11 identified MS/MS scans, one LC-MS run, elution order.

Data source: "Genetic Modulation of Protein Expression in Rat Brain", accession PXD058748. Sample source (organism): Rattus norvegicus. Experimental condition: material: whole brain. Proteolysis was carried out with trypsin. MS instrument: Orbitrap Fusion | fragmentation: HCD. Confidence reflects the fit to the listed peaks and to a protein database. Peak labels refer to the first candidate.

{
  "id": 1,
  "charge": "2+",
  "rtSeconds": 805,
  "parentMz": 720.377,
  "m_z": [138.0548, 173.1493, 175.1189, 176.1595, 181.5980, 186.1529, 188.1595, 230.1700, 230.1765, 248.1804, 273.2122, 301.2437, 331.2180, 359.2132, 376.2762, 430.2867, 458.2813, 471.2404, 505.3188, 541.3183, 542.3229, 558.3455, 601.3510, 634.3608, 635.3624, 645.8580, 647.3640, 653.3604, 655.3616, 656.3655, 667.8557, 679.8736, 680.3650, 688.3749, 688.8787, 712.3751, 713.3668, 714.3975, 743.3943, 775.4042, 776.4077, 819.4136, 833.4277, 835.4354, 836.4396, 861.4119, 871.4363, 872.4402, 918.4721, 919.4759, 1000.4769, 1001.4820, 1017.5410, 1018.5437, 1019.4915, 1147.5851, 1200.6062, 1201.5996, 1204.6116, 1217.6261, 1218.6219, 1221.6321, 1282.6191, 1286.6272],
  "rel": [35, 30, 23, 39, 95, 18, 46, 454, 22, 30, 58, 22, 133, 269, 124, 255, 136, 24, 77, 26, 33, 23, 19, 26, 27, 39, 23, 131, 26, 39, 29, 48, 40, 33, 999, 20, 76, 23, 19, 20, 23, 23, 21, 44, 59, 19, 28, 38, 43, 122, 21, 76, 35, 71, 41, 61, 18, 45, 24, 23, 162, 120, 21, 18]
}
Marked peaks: 230.1700 tag ion, 331.2180 a1, 359.2132 b1, 376.2762 y1, 430.2867 a2, 458.2813 b2, 505.3188 y2, 541.3183 b3-CH4SO, 634.3608 y3, 655.3616 b4-CH4SO, 688.3749 parent-CH4SO++, 835.4354 y5, 871.4363 b6-CH4SO, 918.4721 y6-CH4SO, 1000.4769 b7-CH4SO, 1017.5410 y7-CH4SO
Likeliest peptide: [+229.1629]-EVM[+15.9949]NSEEK[+229.1629]
Confidence: near certain, 99%
Monoisotopic mass: 1438.7379 Da
Bonds covered: 6 of 7

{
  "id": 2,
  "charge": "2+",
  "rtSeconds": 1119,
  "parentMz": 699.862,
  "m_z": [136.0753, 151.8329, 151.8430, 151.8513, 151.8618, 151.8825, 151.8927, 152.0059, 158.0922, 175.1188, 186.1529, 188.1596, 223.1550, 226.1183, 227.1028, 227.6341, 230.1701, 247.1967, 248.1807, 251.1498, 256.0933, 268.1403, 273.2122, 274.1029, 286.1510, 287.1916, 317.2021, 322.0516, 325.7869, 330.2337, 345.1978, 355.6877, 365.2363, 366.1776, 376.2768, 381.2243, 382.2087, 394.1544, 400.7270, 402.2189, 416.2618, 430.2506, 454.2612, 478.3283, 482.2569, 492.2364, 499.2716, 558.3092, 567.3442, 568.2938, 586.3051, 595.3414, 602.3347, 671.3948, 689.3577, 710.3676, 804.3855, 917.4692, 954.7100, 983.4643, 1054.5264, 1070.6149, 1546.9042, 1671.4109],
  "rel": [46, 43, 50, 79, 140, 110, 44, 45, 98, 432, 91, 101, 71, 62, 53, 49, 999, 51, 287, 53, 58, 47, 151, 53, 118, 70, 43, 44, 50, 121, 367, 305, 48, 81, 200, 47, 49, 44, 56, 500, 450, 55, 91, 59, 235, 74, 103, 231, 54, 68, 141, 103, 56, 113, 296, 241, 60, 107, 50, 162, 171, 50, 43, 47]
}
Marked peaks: 158.0922 y1-NH3, 175.1188 y1, 230.1701 tag ion, 256.0933 internal-DAS-H2O, 274.1029 internal-DAS, 286.1510 y2-NH3, 317.2021 a1, 345.1978 b1, 366.1776 internal-HLD, 416.2618 y3, 454.2612 a2, 482.2569 b2, 492.2364 b7++, 567.3442 a3, 595.3414 b3, 689.3577 y6, 710.3676 b4, 804.3855 y7, 917.4692 y8, 983.4643 b7, 1054.5264 y9
Likeliest peptide: [+229.1629]-DHLDASDLQR
Confidence: near certain, 99%
Monoisotopic mass: 1397.7102 Da
Bonds covered: 6 of 9

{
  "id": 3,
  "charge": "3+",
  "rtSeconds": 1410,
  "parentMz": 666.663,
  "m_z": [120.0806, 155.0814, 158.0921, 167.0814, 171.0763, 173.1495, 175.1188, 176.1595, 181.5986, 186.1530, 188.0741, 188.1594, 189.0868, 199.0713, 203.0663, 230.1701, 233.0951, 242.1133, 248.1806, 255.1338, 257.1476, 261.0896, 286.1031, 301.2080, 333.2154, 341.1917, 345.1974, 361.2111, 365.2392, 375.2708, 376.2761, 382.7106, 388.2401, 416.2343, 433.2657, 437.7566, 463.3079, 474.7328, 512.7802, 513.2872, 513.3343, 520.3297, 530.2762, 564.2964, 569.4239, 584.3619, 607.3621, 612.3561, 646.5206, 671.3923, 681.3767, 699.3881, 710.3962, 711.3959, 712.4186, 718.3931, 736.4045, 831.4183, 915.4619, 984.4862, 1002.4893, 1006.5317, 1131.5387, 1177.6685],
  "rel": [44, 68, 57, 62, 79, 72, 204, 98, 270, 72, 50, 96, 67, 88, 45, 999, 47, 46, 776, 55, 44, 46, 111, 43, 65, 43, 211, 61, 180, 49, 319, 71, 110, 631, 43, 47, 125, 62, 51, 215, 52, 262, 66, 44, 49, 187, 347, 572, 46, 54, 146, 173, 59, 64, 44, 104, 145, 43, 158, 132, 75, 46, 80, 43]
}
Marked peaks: 171.0763 internal-ST-H2O, 189.0868 internal-ST, 203.0663 internal-DS, 230.1701 tag ion, 233.0951 internal-EM-CO, 261.0896 internal-EM, 345.1974 b1, 376.2761 y1, 388.2401 a2, 416.2343 b2, 463.3079 y2, 513.2872 b3, 520.3297 y3, 584.3619 a4, 607.3621 y4, 612.3561 b4, 671.3923 a5, 681.3767 b5-H2O, 699.3881 b5, 718.3931 y5-H2O, 736.4045 y5, 915.4619 b7, 984.4862 b8-H2O, 1002.4893 b8, 1131.5387 b9
Likeliest peptide: [+229.1629]-DAPVSTDSEMESGSK[+229.1629]
Confidence: near certain, 99%
Monoisotopic mass: 1996.9665 Da
Bonds covered: 13 of 14

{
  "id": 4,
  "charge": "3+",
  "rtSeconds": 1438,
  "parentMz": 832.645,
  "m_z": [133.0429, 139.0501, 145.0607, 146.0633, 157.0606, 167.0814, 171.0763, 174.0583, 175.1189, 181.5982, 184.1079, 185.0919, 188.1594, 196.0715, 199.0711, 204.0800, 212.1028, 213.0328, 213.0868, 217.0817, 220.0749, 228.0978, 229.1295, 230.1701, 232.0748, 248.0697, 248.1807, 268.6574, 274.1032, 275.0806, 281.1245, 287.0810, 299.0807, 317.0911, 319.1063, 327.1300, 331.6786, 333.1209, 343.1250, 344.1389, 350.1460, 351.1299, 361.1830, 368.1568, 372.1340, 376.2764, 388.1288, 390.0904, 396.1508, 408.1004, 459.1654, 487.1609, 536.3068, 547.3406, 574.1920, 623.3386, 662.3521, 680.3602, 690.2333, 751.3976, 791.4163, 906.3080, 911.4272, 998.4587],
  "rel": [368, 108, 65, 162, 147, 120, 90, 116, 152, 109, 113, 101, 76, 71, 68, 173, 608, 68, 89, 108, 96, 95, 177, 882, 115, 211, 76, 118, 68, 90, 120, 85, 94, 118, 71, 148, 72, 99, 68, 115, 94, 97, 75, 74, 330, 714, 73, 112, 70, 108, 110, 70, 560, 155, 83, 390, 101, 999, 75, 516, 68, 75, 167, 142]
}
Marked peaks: 133.0429 immonium C(cam), 146.0633 a1, 174.0583 b1, 230.1701 tag ion, 268.6574 y2++, 274.1032 internal-TDG, 319.1063 internal-SC[+57.0215]A, 327.1300 internal-DPN, 331.6786 y4-H2O++, 333.1209 internal-C[+57.0215]AT, 372.1340 internal-PNC[+57.0215], 376.2764 y1, 390.0904 internal-C[+57.0215]SC[+57.0215]-H2O, 408.1004 internal-C[+57.0215]SC[+57.0215], 459.1654 internal-PNC[+57.0215]S, 487.1609 internal-DPNC[+57.0215], 536.3068 y2, 623.3386 y3, 662.3521 y4-H2O, 680.3602 y4, 690.2333 internal-PNC[+57.0215]SC[+57.0215]A, 751.3976 y5, 911.4272 y6, 998.4587 y7
Likeliest peptide: [+42.0106]-MDPNC[+57.0215]SC[+57.0215]ATDGSC[+57.0215]SC[+57.0215]AGSC[+57.0215]K[+229.1629]
Confidence: very likely, 90%
Monoisotopic mass: 2494.9153 Da
Bonds covered: 8 of 19

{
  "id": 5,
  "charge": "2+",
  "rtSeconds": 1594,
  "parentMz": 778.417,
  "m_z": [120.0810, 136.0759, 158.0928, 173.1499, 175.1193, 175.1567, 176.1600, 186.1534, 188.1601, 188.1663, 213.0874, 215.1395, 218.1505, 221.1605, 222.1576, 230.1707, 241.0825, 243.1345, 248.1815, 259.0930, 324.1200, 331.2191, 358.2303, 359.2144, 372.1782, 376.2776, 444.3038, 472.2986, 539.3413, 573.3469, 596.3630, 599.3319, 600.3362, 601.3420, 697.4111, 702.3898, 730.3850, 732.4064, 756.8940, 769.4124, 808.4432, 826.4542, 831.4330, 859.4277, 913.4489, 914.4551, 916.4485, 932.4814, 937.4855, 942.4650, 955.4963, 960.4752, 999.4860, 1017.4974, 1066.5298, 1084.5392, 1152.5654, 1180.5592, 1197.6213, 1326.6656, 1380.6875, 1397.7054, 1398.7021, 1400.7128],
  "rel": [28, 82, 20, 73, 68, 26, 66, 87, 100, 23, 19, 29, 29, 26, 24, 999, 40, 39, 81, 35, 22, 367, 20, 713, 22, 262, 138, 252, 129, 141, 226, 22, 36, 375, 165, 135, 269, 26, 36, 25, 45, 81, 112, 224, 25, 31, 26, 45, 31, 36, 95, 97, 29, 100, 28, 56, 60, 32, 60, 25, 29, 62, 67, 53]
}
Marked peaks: 136.0759 immonium Y, 215.1395 internal-LE-CO, 230.1707 tag ion, 241.0825 internal-EE-H2O, 243.1345 internal-LE, 259.0930 internal-EE, 331.2191 a1, 359.2144 b1, 372.1782 internal-LEE, 376.2776 y1, 444.3038 a2, 472.2986 b2, 539.3413 y2, 573.3469 a3, 596.3630 y3, 601.3420 b3, 697.4111 y4, 702.3898 a4, 730.3850 b4, 769.4124 parent-H2O++, 808.4432 y5-H2O, 826.4542 y5, 831.4330 a5, 859.4277 b5, 932.4814 a6, 937.4855 y6-H2O, 942.4650 b6-H2O, 955.4963 y6, 960.4752 b6, 999.4860 b7-H2O, 1017.4974 b7, 1066.5298 y7-H2O, 1084.5392 y7, 1152.5654 a8, 1180.5592 b8, 1197.6213 y8
Likeliest peptide: [+229.1629]-ELEEETGYK[+229.1629]
Confidence: near certain, 99%
Monoisotopic mass: 1554.8183 Da
Bonds covered: 8 of 8

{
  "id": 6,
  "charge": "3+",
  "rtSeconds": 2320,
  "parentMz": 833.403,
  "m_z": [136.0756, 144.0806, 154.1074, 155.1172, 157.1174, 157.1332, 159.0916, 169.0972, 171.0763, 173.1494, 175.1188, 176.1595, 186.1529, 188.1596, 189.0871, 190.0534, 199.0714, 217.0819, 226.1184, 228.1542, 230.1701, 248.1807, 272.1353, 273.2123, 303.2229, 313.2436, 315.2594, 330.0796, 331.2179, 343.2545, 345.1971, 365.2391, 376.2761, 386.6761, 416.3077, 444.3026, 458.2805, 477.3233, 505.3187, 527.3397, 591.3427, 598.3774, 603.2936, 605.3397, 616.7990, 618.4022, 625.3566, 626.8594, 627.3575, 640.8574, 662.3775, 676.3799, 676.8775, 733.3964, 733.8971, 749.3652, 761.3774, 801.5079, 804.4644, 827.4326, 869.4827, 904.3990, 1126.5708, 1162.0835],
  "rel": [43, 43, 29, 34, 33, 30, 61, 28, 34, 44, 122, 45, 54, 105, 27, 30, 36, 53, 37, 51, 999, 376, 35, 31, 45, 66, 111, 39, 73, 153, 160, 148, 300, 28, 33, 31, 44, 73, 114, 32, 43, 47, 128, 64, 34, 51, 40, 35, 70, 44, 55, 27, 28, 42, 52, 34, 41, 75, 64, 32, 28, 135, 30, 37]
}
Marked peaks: 159.0916 immonium W, 230.1701 tag ion, 345.1971 b1, 376.2761 y1, 505.3187 y2, 603.2936 b4, 618.4022 y3, 804.4644 y5, 904.3990 b6
Likeliest peptide: [+229.1629]-DSGNWDTSGSELSEGELEK[+229.1629]
Confidence: very likely, 90%
Monoisotopic mass: 2497.1862 Da
Bonds covered: 7 of 18

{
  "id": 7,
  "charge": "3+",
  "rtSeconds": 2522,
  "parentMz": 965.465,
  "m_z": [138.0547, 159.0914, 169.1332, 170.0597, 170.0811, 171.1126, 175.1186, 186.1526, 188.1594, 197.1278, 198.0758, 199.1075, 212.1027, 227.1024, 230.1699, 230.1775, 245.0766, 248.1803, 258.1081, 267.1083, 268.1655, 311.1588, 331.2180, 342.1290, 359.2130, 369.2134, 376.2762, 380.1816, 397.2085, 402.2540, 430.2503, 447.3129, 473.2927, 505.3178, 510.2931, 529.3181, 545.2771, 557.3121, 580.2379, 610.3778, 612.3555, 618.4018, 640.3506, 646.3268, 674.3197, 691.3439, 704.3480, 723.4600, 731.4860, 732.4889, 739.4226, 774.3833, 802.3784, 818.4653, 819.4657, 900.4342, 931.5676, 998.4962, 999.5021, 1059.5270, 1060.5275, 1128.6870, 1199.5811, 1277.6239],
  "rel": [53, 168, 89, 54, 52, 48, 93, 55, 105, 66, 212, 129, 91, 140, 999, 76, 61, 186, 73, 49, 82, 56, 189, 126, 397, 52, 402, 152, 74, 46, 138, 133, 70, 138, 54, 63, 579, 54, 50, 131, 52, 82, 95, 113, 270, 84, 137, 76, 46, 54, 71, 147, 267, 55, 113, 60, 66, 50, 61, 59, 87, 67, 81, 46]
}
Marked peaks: 159.0914 immonium W, 230.1699 tag ion, 331.2180 a1, 342.1290 internal-EDP, 359.2130 b1, 376.2762 y1, 447.3129 y2, 529.3181 a3, 557.3121 b3, 610.3778 y3, 640.3506 b4-CH4SO, 704.3480 b4, 723.4600 y4, 739.4226 b5-CH4SO
Likeliest peptide: [+229.1629]-EPTM[+15.9949]VWQEDPEPEDENLYAK[+229.1629]
Confidence: very likely, 90%
Monoisotopic mass: 2893.3734 Da
Bonds covered: 7 of 19
Likely co-fragmented peptide: [+229.1629]-EADEQPVAELIEK[+229.1629] (2+), giving 430.2503 b2, 505.3178 y2, 545.2771 b3, 618.4018 y3, 674.3197 b4, 731.4860 y4, 802.3784 b5, 931.5676 y6, 998.4962 b7

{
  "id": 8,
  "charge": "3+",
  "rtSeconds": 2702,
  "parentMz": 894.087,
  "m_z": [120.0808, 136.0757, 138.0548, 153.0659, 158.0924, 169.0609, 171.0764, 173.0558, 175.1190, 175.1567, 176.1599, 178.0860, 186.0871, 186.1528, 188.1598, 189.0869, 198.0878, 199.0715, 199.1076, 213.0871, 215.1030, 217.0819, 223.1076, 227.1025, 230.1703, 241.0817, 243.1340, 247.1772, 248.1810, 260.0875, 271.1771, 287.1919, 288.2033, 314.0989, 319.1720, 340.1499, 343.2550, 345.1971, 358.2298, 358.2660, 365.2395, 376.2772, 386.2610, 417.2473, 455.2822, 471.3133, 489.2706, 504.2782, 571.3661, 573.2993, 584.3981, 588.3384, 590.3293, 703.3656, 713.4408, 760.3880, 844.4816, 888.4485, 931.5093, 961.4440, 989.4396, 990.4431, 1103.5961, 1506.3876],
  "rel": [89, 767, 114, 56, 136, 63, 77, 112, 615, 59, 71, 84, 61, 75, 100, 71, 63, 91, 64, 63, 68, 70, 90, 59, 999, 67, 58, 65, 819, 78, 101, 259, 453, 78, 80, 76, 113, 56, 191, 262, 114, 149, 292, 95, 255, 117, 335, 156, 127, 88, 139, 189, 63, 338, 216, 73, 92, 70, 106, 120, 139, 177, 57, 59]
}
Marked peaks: 158.0924 y1-NH3, 175.1190 y1, 230.1703 tag ion, 319.1720 y3, 358.2298 b1, 471.3133 b2, 573.2993 y6-NH3, 584.3981 b3, 590.3293 y6, 713.4408 b4, 844.4816 b5, 931.5093 b6
Likeliest peptide: [+229.1629]-QILEMSAEEDNLEEDDTAVSGR
Confidence: very likely, 90%
Monoisotopic mass: 2679.2384 Da
Bonds covered: 9 of 21

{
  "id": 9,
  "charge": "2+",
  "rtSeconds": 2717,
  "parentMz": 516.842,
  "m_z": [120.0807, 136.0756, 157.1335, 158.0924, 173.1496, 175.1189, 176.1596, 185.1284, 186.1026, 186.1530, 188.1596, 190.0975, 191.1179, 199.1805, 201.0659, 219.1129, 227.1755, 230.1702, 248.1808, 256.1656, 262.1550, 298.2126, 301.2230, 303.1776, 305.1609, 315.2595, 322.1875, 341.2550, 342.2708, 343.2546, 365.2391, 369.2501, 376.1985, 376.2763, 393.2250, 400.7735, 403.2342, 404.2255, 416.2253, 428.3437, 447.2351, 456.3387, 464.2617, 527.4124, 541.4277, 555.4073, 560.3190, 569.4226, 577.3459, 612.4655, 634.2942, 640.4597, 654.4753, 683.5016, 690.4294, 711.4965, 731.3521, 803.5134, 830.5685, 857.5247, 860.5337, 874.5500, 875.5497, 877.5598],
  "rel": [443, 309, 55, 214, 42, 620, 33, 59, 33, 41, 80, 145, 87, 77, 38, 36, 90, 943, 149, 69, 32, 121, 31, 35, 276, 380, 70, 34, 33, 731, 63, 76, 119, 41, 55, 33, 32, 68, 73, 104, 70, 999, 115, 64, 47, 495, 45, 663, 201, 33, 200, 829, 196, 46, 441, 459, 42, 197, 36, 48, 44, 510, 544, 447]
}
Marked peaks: 120.0807 immonium F, 157.1335 internal-LA-CO, 158.0924 y1-NH3, 175.1189 y1, 185.1284 internal-LA, 191.1179 internal-AF-CO, 199.1805 internal-IL-CO, 219.1129 internal-AF, 227.1755 internal-IL, 230.1702 tag ion, 256.1656 internal-LAA, 298.2126 internal-ILA, 305.1609 y2-NH3, 315.2595 a1, 322.1875 y2, 343.2546 b1, 369.2501 internal-ILAA, 376.1985 y3-NH3, 393.2250 y3, 403.2342 internal-LAAF, 428.3437 a2, 447.2351 y4-NH3, 456.3387 b2, 464.2617 y4, 541.4277 a3, 560.3190 y5-NH3, 569.4226 b3, 577.3459 y5, 612.4655 a4, 640.4597 b4, 683.5016 a5, 690.4294 y6, 711.4965 b5
Likeliest peptide: [+229.1629]-IILAAFR
Confidence: near certain, 99%
Monoisotopic mass: 1031.6694 Da
Bonds covered: 6 of 6

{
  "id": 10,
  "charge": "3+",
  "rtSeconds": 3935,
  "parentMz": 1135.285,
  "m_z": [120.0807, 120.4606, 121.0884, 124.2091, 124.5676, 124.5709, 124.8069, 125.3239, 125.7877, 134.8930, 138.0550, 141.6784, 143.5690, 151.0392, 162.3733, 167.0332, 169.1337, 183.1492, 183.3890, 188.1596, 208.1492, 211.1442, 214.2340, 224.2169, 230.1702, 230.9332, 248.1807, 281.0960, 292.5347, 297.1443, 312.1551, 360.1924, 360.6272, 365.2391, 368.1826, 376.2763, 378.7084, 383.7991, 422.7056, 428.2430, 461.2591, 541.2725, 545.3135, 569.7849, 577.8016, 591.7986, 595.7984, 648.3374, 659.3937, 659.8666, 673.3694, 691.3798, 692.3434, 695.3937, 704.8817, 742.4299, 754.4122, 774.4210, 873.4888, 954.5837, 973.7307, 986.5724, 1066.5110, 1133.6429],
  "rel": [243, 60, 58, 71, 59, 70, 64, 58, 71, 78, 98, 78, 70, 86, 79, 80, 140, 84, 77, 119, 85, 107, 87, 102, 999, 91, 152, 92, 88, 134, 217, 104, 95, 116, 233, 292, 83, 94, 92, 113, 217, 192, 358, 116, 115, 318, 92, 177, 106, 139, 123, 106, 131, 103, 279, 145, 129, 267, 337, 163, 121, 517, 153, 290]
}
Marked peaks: 120.0807 immonium F, 230.1702 tag ion, 360.1924 internal-IVM[+15.9949], 376.2763 y1, 545.3135 b3, 659.3937 y4-CH4SO, 673.3694 b4, 774.4210 b5, 873.4888 b6, 986.5724 b7, 1133.6429 b8
Likeliest peptide: [+229.1629]-LSDQTVLFQGAGEAALGIAHLIVM[+15.9949]AM[+15.9949]EK[+229.1629]
Confidence: very likely, 90%
Monoisotopic mass: 3402.8297 Da
Bonds covered: 7 of 27

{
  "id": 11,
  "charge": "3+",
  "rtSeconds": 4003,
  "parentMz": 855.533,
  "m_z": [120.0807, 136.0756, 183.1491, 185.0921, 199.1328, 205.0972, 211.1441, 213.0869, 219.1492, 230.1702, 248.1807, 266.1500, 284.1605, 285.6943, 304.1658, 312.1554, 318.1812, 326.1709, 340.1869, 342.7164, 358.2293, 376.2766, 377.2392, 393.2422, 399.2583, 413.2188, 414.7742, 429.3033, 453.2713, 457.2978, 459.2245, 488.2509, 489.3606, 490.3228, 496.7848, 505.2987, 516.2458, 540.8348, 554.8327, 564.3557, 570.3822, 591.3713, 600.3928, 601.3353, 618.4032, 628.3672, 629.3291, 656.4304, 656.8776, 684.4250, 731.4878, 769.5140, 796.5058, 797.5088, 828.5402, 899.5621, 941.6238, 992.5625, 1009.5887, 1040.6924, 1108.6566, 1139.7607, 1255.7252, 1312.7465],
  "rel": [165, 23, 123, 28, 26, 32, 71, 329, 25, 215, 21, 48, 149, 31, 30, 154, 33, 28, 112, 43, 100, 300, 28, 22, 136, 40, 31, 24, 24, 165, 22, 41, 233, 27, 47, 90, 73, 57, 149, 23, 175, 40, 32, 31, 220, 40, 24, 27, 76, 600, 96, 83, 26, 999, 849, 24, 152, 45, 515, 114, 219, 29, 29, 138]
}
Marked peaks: 120.0807 immonium F, 183.1491 internal-LP-CO, 185.0921 internal-PD-CO, 205.0972 internal-FG, 211.1441 internal-LP, 213.0869 internal-PD, 230.1702 tag ion, 304.1658 internal-VFG, 312.1554 internal-PDV, 318.1812 internal-FGL, 326.1709 internal-LPD, 340.1869 internal-PLE, 358.2293 b1, 376.2766 y1, 414.7742 y5++, 429.3033 a2, 453.2713 internal-LPLE, 457.2978 b2, 459.2245 internal-PDVF, 489.3606 y2, 516.2458 internal-PDVFG, 570.3822 b3, 600.3928 y3-H2O, 618.4032 y3, 629.3291 internal-PDVFGL, 656.4304 a4, 684.4250 b4, 731.4878 y4, 769.5140 a5, 797.5088 b5, 828.5402 y5, 941.6238 y6, 992.5625 b7-NH3, 1009.5887 b7, 1040.6924 y7, 1108.6566 b8, 1139.7607 y8, 1255.7252 b9, 1312.7465 b10
Likeliest peptide: [+229.1629]-QVLNLPDVFGLVVLPLELK[+229.1629]
Confidence: near certain, 99%
Monoisotopic mass: 2563.5759 Da
Bonds covered: 17 of 18